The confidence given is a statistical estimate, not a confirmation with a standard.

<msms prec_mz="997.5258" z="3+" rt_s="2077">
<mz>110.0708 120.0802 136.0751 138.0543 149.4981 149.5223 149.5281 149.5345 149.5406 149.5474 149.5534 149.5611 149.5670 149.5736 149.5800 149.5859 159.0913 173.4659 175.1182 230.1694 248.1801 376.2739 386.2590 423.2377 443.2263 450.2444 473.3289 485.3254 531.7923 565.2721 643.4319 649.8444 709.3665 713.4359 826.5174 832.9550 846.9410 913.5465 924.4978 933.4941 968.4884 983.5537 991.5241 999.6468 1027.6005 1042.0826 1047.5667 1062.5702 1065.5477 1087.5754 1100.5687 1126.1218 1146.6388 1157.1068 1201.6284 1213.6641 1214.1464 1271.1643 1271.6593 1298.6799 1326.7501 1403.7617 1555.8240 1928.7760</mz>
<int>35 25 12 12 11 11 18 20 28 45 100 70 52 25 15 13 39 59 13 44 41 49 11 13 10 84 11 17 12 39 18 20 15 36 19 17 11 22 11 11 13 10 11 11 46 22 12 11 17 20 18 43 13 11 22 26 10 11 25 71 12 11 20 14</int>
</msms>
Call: (+229.16)-GVVLDLSNWLNDHPGGPQALIN(+0.98)FAGR
Confidence: 99%
Modified residues: a TMT 6/10/11-plex tag on the N-terminus and deamidation on N22; Formula: C132[13C]4H209N36[15N]O39; Precursor error: -1.9 ppm; Share of listed intensity explained: 44%; Backbone bonds with an ion: 17 of 25; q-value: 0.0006; Taxon: Chaetomium thermophilum; Observed mass: 2989.556 Da
Interpreted peaks: {"immonium H": 110.07, "immonium F": 120.08, "immonium W": 159.09, "y1": 175.12, "whole tag": 230.17, "b2": 386.26, "y4": 450.24, "b3": 485.33, "y5": 565.27, "y13++": 649.84, "b5": 713.44, "b6": 826.52, "b13++": 846.94, "b7": 913.55, "precursor-H2O+++": 991.52, "b8": 1027.60, "y10": 1087.58, "b19++": 1100.57, "b20++": 1157.11, "y12": 1201.63, "b9": 1213.66, "b22++": 1271.16, "b22++ M+1": 1271.66, "y13": 1298.68, "b10": 1326.75, "b12": 1555.82}

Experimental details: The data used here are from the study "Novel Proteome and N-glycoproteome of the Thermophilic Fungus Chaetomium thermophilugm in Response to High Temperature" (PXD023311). Sample origin: Thermochaetoides thermophila. Proteins were subjected to digestion with trypsin. Spectra were recorded on Q Exactive Plus using HCD fragmentation.